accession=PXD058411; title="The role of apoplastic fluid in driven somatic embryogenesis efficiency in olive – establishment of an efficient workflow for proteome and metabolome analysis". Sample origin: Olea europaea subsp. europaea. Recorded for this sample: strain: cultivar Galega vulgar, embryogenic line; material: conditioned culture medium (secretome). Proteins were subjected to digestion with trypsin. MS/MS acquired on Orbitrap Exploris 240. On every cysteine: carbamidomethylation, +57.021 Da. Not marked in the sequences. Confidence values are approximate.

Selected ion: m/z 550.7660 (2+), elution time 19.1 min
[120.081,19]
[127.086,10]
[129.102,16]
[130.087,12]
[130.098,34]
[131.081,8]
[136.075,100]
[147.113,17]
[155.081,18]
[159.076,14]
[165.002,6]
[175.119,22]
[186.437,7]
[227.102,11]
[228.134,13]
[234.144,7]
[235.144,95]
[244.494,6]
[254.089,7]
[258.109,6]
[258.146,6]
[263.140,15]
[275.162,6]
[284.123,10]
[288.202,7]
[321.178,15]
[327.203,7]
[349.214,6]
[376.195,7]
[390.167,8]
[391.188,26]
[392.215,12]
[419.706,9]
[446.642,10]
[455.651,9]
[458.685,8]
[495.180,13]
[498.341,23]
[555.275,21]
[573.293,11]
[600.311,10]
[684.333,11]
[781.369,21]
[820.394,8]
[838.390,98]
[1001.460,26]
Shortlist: {"VYGPEYASSK": "very strong, 99%"}
Modified residues: none; Elemental formula: C50H73N11O17; Mass error: -1.0 ppm; Matched intensity: 71%; Backbone bonds with an ion: 9 of 9; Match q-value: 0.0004; Observed mass: 1099.517 Da; Residues the ladder does not order: none
Labelled peaks: 147.113 = y(1), 234.144 = y(2), 321.178 = y(3), 392.215 = y(4), 555.275 = y(5), 684.333 = y(6), 781.369 = y(7), 391.188 = y(7) 2+, 838.390 = y(8), 419.706 = y(8) 2+, 1001.460 = y(9), 263.140 = b(2), 129.102 = y(1)-H2O, 130.087 = y(1)-NH3, 820.394 = y(8)-H2O, 235.144 = a(2), 127.086 = int. GP-CO, 131.081 = int. AS-CO, 155.081 = int. GP, 159.076 = int. AS, 227.102 = int. PE, 284.123 = int. GPE, 390.167 = int. PEY, 136.075 = immonium Y